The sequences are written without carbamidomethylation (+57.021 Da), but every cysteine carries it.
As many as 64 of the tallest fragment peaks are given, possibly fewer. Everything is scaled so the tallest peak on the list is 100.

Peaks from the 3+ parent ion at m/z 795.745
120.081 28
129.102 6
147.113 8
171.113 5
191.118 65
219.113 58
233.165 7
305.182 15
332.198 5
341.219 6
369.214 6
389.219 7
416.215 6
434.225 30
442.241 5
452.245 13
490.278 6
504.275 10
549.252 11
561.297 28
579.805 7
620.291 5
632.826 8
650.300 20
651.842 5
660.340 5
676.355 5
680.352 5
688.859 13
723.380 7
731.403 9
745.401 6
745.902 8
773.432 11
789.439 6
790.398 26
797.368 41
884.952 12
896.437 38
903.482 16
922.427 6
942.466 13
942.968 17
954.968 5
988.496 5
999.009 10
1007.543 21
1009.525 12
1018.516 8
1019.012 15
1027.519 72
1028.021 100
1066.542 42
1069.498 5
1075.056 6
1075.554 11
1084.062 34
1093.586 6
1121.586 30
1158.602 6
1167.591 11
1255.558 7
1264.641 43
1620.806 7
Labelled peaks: no assignments
Rank 1: none found
Neutral mass: 2384.213 Da

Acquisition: In terms of species, the sample is from Prevotella intermedia ATCC 25611 = DSM 20706. Cells lysed and fractionated; SDS-PAGE into 12 gel segments, in-gel trypsin digestion; Dionex UHPLC with Orbitrap Fusion Lumos, FAIMS, HCD/CID/ETD/EThcD. Sample conditions: strain: ATCC 25611. Protein digestion was performed with trypsin. The data come from Orbitrap Fusion Lumos.